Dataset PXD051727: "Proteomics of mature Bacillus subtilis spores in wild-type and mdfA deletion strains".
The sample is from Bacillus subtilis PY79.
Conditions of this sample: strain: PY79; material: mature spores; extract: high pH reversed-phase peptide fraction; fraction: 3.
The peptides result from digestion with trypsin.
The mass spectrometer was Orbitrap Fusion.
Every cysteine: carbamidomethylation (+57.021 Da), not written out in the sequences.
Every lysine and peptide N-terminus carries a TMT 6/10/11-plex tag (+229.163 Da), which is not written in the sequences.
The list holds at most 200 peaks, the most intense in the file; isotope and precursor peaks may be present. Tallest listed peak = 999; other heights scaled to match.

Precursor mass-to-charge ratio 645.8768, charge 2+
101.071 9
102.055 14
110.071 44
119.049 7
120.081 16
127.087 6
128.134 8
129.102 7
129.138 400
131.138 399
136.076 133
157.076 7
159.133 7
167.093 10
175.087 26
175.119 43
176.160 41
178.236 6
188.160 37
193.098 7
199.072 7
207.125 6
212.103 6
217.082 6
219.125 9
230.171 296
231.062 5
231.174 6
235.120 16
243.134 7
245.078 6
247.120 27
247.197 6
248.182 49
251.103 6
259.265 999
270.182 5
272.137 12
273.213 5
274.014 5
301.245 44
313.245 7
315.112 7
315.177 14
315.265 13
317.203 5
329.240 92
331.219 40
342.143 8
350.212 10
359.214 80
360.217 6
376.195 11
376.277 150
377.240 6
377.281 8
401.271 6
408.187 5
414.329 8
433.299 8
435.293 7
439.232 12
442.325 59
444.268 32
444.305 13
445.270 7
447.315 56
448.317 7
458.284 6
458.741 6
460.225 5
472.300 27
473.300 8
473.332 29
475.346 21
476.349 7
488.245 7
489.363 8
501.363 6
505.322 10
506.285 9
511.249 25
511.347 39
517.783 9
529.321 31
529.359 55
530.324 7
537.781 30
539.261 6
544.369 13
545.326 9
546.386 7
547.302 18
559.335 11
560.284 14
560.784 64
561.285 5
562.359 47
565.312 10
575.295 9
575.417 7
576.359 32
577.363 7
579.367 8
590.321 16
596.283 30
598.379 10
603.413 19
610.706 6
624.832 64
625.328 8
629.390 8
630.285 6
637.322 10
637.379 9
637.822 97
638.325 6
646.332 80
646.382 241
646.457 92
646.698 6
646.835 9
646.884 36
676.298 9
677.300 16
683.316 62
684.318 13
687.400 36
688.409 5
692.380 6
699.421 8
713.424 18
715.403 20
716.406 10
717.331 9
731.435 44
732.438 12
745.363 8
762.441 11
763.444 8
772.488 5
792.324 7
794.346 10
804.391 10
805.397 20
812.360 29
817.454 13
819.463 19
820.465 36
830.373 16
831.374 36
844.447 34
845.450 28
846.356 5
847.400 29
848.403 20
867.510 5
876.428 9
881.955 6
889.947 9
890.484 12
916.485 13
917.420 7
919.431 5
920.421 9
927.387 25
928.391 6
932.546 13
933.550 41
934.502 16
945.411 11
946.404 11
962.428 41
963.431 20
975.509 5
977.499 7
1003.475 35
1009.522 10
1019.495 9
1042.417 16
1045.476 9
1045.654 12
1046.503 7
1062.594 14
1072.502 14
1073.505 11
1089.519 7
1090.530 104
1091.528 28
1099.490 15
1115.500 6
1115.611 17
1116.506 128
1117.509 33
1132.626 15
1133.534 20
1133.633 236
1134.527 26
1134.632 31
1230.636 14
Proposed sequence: ELGWEAK
Match confidence: very likely
Close rivals: none close
Formula: C54[13C]8H97N11[15N]2O16
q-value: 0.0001
Species: Bacillus subtilis
Explained peaks: y1 376.277, y2 447.315, y3 576.359, y4 762.441, y5 819.463, y6 932.546, b1 359.214, b2 472.300, b3 529.321, b4 715.403, b5 844.447, y3-NH3 559.335, a1 331.219, a2 444.305, imm. E 102.055, cleaved tag 230.171, reporter 128.134, reporter 129.138, reporter 131.138, cleaved tag iso1 231.174, b1 iso1 360.217, y1 iso1 377.281, y2 iso1 448.317, b2 iso1 473.300, b3 iso1 530.324, y3 iso1 577.363, b4 iso1 716.406, y4 iso1 763.444, b5 iso1 845.450